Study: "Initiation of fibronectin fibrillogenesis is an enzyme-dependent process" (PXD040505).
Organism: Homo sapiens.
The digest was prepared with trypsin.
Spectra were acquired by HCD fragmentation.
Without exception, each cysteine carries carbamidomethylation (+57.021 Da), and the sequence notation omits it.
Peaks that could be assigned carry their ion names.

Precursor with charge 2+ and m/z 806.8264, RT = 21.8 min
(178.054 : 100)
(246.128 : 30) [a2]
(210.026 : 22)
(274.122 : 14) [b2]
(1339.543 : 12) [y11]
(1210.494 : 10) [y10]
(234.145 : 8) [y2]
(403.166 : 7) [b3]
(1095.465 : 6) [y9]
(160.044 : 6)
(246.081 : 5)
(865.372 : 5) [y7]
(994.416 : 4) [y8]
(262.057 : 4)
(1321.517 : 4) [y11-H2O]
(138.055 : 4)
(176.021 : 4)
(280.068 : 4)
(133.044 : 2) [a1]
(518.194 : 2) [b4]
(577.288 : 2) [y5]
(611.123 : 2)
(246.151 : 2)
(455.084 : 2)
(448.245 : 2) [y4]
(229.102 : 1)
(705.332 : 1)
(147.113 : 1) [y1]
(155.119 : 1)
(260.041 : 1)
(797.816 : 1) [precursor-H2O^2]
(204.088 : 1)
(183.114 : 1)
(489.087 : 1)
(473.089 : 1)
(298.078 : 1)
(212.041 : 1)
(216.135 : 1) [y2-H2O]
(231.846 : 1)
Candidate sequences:
* CLEDTECQEDVSK (99%)
PTMs: only the fixed ones
Mass error: -0.6 ppm
Share of listed intensity explained: 40%
Backbone bonds with an ion: 9 of 12
From protein: Lysyl oxidase homolog 3 (LOXL3, P58215)
Position in protein: 638-650
Measured neutral mass: 1611.638 Da
Stretches of unproven order: C1-L2, C7-Q8, D10-V11